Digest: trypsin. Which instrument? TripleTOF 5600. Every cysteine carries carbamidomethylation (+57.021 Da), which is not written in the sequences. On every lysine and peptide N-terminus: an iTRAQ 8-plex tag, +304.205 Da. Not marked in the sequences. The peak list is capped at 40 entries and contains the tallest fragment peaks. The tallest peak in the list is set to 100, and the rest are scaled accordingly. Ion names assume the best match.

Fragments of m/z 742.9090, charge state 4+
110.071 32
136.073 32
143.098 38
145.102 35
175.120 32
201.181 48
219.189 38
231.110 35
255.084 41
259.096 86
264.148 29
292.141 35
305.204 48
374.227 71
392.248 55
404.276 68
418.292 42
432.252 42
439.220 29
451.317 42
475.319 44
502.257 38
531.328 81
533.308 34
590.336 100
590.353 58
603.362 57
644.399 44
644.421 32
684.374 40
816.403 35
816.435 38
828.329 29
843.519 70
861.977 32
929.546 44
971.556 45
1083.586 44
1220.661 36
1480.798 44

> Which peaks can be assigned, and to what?
175.120 → y1
432.252 → y4
531.328 → y5
644.399 → y6
843.519 → y8
971.556 → y9
404.276 → b1
475.319 → b2
590.353 → b3
816.435 → b5
1083.586 → b8
1220.661 → b9
684.374 → b10²⁺
1480.798 → b11
861.977 → b13²⁺
292.141 → internal-PGH
110.071 → imm(H)

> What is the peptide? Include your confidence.
VADPELPGHFLLEQFQAQLVSAVR
Match confidence: 0.99

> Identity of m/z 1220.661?
m/z: 1220.661 | Ion: b9 | Description: the first 9 residues (VADPELPGH), charge 1+